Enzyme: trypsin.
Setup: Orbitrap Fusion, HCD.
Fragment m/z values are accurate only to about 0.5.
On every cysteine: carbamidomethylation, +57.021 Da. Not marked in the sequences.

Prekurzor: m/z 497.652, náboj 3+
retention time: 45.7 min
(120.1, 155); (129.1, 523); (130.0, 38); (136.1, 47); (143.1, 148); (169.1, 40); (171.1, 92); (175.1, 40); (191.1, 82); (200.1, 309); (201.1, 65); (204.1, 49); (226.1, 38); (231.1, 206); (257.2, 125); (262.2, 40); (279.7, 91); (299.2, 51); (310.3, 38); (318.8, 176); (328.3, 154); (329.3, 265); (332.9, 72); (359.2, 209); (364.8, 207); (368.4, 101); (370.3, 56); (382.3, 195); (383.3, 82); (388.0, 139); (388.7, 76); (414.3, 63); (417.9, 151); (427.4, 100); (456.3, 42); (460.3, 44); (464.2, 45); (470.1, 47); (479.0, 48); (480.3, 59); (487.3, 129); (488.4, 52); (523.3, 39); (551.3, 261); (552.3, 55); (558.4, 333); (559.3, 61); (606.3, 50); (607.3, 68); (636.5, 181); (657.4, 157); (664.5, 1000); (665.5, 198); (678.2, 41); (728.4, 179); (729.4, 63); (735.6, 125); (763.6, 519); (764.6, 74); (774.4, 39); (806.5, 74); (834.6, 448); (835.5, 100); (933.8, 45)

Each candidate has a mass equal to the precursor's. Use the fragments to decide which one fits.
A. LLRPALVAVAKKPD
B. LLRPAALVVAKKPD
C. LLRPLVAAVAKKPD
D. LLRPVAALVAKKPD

A: LLRPALVAVAKKPD. Totals of matched b and y ions: 20 for A, 15 for B, 16 for C and 12 for D.

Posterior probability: 99%
Peak assignments: 231.1 y2; 359.2 y3; 487.3 y4; 558.4 y5; 279.7 y5++; 657.4 y6; 329.3 y6++; 728.4 y7; 364.8 y7++; 414.3 y8++; 480.3 b4; 551.3 b5; 664.5 b6; 332.9 b6++; 763.6 b7; 382.3 b7++; 834.6 b8; 417.9 b8++; 933.8 b9; 523.3 a5; 636.5 a6; 488.4 y4 M+1; 552.3 b5 M+1; 559.3 y5 M+1; 665.5 b6 M+1; 729.4 y7 M+1; 764.6 b7 M+1; 835.5 b8 M+1